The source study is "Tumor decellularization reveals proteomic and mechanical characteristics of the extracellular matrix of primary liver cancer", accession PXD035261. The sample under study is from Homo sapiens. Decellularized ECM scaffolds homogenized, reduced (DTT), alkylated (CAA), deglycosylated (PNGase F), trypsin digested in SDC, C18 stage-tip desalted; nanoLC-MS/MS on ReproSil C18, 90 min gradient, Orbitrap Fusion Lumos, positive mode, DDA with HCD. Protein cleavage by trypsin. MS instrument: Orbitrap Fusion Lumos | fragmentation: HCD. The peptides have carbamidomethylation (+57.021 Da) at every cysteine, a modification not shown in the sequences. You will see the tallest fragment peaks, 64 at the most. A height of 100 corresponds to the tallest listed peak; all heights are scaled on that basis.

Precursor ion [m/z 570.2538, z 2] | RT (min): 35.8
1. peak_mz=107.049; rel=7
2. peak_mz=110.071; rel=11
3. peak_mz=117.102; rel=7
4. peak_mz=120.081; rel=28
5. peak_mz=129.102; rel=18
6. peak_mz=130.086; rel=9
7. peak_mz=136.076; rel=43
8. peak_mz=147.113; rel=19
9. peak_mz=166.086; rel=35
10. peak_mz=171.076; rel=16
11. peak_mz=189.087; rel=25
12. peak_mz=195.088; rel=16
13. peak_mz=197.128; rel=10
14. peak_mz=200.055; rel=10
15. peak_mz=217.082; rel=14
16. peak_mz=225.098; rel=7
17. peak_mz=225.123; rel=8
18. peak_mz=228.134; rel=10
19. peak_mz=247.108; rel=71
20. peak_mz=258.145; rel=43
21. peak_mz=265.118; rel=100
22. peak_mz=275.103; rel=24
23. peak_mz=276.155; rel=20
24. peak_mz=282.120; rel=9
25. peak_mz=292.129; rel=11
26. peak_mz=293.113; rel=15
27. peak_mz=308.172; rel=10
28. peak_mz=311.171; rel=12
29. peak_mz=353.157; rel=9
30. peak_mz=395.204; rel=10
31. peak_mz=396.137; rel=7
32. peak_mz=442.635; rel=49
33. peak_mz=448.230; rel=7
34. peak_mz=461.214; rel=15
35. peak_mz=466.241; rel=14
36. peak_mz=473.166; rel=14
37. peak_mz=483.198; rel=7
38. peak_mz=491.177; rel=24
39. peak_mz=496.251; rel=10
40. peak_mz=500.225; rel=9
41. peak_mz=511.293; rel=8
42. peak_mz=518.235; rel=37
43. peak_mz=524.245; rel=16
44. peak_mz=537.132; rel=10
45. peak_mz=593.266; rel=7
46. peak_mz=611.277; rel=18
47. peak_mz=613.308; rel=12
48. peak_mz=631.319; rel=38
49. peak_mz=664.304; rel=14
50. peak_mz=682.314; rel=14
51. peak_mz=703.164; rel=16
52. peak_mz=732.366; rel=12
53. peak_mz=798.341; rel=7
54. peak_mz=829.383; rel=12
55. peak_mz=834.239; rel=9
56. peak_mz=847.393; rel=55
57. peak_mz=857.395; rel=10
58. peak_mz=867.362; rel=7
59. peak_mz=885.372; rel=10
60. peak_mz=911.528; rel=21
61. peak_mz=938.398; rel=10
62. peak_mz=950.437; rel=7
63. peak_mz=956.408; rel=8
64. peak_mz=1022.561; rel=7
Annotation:
  166.086 y1 +F
  461.214 y4 +HSA
  518.235 y5 +G
  631.319 y6 +L
  732.366 y7 +T
  847.393 y8 +D
  293.113 b2 +EY
  500.225 y5-H2O
  613.308 y6-H2O
  829.383 y8-H2O
  275.103 b2-H2O
  491.177 b4-H2O
  798.341 b7-H2O
  885.372 b8-H2O
  956.408 b9-H2O
  265.118 a2
  189.087 internal DT-CO
  195.088 internal GH
  217.082 internal DT
  225.098 internal HS
  282.120 internal GHS
  308.172 internal LGH
  353.157 internal GHSA
  395.204 internal LGHS
  110.071 imm H
  120.081 imm F
  136.076 imm Y
Candidates, best first:
* EYDTLGHSAF (high, 99%)
PTMs: none
Chemical formula: C51H70N12O18
Calculated mass: 1138.4931 Da
Share of listed intensity explained: 52%
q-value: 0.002
From protein: DnaJ homolog subfamily B member 9 (DNAJB9, Q9UBS3)
Observed mass: 1138.493 Da